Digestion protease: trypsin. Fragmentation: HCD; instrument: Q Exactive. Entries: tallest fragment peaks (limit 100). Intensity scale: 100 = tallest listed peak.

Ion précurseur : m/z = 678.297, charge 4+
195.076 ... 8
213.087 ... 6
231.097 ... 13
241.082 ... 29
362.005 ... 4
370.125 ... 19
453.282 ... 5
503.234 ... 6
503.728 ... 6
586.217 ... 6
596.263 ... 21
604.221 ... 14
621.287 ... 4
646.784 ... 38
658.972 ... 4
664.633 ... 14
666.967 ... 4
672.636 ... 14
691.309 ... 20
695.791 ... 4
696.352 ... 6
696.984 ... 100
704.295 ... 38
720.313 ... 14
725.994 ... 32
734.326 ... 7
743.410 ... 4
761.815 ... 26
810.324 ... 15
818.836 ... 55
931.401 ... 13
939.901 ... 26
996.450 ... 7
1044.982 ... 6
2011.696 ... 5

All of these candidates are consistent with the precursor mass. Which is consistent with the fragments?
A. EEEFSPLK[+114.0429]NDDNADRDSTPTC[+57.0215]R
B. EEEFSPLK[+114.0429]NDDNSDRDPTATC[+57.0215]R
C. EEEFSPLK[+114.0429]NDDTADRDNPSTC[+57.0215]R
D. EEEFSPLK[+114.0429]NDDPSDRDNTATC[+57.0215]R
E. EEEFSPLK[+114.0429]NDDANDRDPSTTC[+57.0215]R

Option C, EEEFSPLK[+114.0429]NDDTADRDNPSTC[+57.0215]R.

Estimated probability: 0.99
Peak annotations: [(231.097, "a2"), (241.082, "b2-H2O"), (370.125, "b3-H2O"), (453.282, "internal PLK[+114.0429]"), (503.234, "y8++"), (596.263, "y10++"), (604.221, "b5-H2O"), (621.287, "b15+++"), (646.784, "y11++"), (664.633, "y16+++"), (695.791, "y12-NH3++"), (696.984, "y17+++"), (704.295, "y12++"), (725.994, "y18+++"), (734.326, "y6"), (761.815, "y13++"), (810.324, "y14-NH3++"), (818.836, "y14++"), (931.401, "b15++"), (939.901, "y15++"), (996.450, "y16++"), (1044.982, "y17++")]